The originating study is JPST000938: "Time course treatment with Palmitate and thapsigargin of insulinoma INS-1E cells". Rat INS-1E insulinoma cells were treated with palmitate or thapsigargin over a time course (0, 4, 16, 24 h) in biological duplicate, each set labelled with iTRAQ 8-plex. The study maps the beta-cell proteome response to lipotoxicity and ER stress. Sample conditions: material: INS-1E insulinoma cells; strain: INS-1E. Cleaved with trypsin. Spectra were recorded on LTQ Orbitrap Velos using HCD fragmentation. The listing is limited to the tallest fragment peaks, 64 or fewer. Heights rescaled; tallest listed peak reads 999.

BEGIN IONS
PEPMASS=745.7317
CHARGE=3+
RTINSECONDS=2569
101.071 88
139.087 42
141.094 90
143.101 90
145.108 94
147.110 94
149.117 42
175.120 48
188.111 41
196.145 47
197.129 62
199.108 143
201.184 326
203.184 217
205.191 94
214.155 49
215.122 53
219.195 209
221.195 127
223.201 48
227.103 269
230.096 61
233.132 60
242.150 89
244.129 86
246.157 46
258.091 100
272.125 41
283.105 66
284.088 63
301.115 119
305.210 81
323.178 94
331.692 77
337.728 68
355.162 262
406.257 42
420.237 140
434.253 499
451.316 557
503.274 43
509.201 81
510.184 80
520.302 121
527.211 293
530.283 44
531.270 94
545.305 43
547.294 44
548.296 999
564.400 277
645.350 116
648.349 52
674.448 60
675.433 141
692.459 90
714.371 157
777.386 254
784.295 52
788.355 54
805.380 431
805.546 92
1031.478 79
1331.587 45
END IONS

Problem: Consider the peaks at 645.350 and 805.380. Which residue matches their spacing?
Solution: The separation is 160.030, consistent with cysteine (C) with carbamidomethylation at residue mass 160.031.

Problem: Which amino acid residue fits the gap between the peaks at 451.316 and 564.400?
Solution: The gap is 113.084, which matches leucine or isoleucine (L/I), residue mass 113.084.

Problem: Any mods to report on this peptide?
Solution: Yes. Modification(s): an iTRAQ 8-plex tag on the N-terminus, carbamidomethylation on C4 and an iTRAQ 8-plex tag on K14.

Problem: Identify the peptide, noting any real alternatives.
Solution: [iTRAQ8plex]-ENPC[Carbamidomethyl]PEQGDVIQIK[iTRAQ8plex] - 0.99

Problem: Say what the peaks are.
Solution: immonium Q (101.071); internal PE-CO (199.108); internal IQ-CO (214.155); internal PE (227.103); internal PC[Carbamidomethyl]-CO (230.096); internal IQ (242.150); internal PC[Carbamidomethyl] (258.091); internal GDV (272.125); internal QGD (301.115); cleaved tag (305.210); internal PEQ (355.162); a1 (406.257); b1 (434.253); y1 (451.316); a2 (520.302); internal PEQGD (527.211); b2-H2O (530.283); b2-NH3 (531.270); b2 (548.296); y2 (564.400); b3 (645.350); y3-H2O (674.448); y3-NH3 (675.433); y3 (692.459); a4 (777.386); b4-NH3 (788.355); b4 (805.380); y4 (805.546); b6 (1031.478); b9 (1331.587)

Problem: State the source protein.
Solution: Wolf-Hirschhorn syndrome candidate 2 (Human) (Nelfa, Q5U2N1, Rattus norvegicus), residues 470 to 483.